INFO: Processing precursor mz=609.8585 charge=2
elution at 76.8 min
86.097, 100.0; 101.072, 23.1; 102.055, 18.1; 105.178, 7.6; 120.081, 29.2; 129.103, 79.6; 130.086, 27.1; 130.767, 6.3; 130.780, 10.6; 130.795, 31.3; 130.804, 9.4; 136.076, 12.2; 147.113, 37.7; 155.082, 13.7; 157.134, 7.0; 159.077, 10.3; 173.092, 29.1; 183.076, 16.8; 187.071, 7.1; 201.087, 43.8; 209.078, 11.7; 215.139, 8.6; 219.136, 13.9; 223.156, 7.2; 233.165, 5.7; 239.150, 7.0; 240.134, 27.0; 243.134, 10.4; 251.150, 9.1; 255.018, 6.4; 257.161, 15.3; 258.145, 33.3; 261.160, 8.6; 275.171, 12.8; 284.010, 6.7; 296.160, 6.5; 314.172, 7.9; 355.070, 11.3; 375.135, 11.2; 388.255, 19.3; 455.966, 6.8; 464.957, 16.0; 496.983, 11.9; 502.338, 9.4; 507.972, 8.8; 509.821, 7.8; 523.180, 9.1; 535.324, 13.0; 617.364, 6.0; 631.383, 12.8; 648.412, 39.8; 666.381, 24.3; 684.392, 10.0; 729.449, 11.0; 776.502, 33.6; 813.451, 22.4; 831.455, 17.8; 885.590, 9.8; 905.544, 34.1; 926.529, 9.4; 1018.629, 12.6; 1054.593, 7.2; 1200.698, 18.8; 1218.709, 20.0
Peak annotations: imm. L/I = 86.10 | y1-H2O = 129.10 | b2 = 201.09 | y5 = 648.41 | y1 = 147.11 | y7 = 905.54 | y6 = 776.50 | y2-NH3 = 258.15 | imm. F = 120.08 | a2 = 173.09 | y1-NH3 = 130.09 | b6-H2O = 666.38 | imm. Q = 101.07 | b7-H2O = 813.45 | precursor = 1218.71 | y3 = 388.26 | a1 = 102.06 | b7 = 831.46 | b2-H2O = 183.08 | y2-H2O = 257.16 | y4 = 535.32 | y2 = 275.17 | y5-NH3 = 631.38 | y8 = 1018.63 | internal-LE = 243.13 | b6 = 684.39 | b8-H2O = 926.53 | internal-KLFL = 502.34 | internal-LF = 261.16 | internal-LE-CO = 215.14 | b3 = 314.17 | y8++ = 509.82 | b9-H2O = 1054.59 | b3-H2O = 296.16 | internal-LF-CO = 233.17
Candidates, best first:
1. EALEKLFLQK (confidence 99%)
Calculated monoisotopic mass: 1217.7020 Da
Precursor error: +0.4 ppm
Intensity explained: 71%
Backbone bonds with an ion: 8 of 9
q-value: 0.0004
Protein match: Bromodomain-containing protein 4 (BRD4, O60885)
Residues: 151-160
Order not fixed by the main ion series: E1-A2

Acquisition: The sample derives from Homo sapiens. Enzyme field: none; sample not digested. Recorded on Q Exactive HF.